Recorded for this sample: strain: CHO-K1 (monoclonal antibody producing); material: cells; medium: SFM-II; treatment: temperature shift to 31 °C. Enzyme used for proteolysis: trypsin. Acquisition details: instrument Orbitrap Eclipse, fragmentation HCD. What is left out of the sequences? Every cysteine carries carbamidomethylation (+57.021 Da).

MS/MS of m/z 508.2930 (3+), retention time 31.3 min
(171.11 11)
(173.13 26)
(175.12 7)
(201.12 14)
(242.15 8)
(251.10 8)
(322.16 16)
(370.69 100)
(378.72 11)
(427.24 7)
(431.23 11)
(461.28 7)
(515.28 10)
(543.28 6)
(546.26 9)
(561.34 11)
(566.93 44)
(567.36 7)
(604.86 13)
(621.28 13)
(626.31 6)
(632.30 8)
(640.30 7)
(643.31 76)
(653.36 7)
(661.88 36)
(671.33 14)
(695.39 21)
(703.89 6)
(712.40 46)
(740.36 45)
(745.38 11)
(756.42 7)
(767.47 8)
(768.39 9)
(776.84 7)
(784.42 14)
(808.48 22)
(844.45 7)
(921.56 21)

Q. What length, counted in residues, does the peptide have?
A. Residues: 14.

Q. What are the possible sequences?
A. VTNSSIIISHRPAK
Assignment confidence: 0.99

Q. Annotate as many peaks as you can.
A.
- 695.39: y6
- 808.48: y7
- 921.56: y8
- 461.28: y8++
- 561.34: y10++
- 604.86: y11++
- 661.88: y12++
- 712.40: y13++
- 201.12: b2
- 653.36: b12++
- 703.89: y13-NH3++
- 173.13: a2

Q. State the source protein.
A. LOW QUALITY PROTEIN: F-box only protein 6 isoform X2 (LOC100762938, A0A9J7JEQ9), residues 241 to 254 (not unique: other genes encoding it, 4).

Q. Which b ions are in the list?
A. b2 and b12.